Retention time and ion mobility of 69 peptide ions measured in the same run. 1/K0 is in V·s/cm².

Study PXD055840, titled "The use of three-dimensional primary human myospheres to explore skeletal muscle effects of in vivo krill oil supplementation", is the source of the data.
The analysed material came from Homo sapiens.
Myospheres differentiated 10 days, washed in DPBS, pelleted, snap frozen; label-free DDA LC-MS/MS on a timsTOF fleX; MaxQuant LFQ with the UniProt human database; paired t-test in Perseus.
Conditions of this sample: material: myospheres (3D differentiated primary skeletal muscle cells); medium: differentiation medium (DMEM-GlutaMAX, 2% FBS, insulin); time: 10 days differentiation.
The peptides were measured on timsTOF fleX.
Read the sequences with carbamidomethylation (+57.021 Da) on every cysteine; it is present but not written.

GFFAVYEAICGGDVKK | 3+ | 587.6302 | 34.1 min | 0.861
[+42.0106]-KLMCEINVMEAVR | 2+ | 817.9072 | 29.7 min | 1.033
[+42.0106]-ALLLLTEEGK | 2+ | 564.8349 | 28.6 min | 0.879
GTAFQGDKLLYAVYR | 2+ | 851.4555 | 31.0 min | 1.111
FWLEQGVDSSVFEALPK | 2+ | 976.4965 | 41.2 min | 1.138
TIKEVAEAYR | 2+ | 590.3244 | 13.8 min | 0.902
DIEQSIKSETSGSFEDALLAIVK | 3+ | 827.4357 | 42.0 min | 1.068
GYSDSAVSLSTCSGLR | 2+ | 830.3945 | 23.2 min | 1.019
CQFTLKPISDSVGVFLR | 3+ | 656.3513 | 36.9 min | 0.904
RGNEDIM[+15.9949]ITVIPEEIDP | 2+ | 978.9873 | 34.5 min | 1.123
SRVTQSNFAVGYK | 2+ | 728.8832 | 15.1 min | 0.967
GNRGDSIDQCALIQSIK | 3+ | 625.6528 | 25.5 min | 0.875
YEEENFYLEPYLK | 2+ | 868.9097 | 34.2 min | 1.102
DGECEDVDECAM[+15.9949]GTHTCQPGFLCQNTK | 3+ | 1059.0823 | 21.1 min | 1.021
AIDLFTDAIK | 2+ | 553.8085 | 33.6 min | 0.875
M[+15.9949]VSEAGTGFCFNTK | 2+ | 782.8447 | 23.0 min | 0.986
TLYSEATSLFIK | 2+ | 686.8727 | 36.5 min | 0.960
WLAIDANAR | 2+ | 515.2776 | 24.8 min | 0.863
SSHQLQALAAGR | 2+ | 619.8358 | 13.0 min | 0.891
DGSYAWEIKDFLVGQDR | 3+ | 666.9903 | 37.9 min | 0.889
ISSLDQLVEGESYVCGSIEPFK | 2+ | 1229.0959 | 39.2 min | 1.255
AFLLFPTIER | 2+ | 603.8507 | 39.2 min | 0.889
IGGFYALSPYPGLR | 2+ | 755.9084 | 35.0 min | 1.013
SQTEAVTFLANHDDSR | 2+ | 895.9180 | 21.7 min | 1.108
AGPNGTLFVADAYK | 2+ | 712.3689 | 16.8 min | 0.982
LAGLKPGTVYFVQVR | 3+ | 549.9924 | 29.6 min | 0.866
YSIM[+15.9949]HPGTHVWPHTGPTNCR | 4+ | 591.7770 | 14.9 min | 0.877
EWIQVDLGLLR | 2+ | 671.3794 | 40.0 min | 0.945
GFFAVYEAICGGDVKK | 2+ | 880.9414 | 34.1 min | 1.137
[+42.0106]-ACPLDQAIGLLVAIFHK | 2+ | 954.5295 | 42.2 min | 1.215
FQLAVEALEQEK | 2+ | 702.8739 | 32.0 min | 0.981
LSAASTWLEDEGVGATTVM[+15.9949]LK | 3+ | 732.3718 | 34.5 min | 0.973
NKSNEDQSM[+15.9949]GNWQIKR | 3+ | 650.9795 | 9.8 min | 0.862
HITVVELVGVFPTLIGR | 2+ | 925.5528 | 41.9 min | 1.145
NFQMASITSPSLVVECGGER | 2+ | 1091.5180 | 33.1 min | 1.192
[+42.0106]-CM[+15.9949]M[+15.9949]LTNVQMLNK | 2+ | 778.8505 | 18.6 min | 0.992
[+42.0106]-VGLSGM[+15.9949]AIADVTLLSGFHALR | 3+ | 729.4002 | 39.0 min | 0.976
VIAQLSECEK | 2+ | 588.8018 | 15.2 min | 0.872
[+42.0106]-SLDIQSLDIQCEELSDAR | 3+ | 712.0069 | 38.5 min | 0.921
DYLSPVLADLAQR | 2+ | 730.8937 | 38.5 min | 0.993
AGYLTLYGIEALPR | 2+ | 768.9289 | 37.1 min | 1.095
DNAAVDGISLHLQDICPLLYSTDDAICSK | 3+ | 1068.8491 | 41.5 min | 1.058
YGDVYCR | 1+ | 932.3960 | 11.0 min | 1.275
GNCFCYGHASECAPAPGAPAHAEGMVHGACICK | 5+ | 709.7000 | 19.4 min | 0.945
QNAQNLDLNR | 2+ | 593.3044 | 12.6 min | 0.869
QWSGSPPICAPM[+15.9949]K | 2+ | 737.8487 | 20.6 min | 0.965
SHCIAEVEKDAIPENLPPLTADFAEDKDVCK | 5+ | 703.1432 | 31.3 min | 0.978
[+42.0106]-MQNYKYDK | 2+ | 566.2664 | 14.7 min | 0.866
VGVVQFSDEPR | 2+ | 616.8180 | 21.9 min | 0.932
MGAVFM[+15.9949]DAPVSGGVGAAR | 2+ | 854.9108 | 25.6 min | 1.051
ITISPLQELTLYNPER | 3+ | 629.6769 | 39.2 min | 0.880
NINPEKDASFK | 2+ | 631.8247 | 12.4 min | 0.889
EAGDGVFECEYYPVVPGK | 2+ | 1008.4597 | 31.4 min | 1.146
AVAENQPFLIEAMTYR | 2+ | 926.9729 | 36.8 min | 1.111
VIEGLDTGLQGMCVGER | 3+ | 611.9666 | 30.7 min | 0.858
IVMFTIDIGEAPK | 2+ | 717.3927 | 37.2 min | 1.050
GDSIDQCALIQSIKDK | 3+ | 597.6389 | 27.1 min | 0.859
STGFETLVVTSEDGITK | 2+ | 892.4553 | 33.0 min | 1.087
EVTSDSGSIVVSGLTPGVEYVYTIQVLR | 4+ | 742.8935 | 41.9 min | 0.999
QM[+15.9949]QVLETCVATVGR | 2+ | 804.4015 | 21.7 min | 1.023
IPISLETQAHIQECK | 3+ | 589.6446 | 22.3 min | 0.857
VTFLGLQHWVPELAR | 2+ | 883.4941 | 37.7 min | 1.176
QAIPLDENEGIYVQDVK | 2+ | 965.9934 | 29.3 min | 1.130
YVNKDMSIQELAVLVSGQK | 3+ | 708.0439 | 36.5 min | 0.942
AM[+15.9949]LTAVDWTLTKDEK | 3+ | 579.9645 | 26.7 min | 0.883
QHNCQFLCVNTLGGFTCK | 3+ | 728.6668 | 29.1 min | 0.881
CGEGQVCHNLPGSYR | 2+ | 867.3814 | 13.6 min | 1.054
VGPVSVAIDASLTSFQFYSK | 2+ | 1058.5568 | 41.8 min | 1.200
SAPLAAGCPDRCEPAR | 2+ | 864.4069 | 10.8 min | 1.079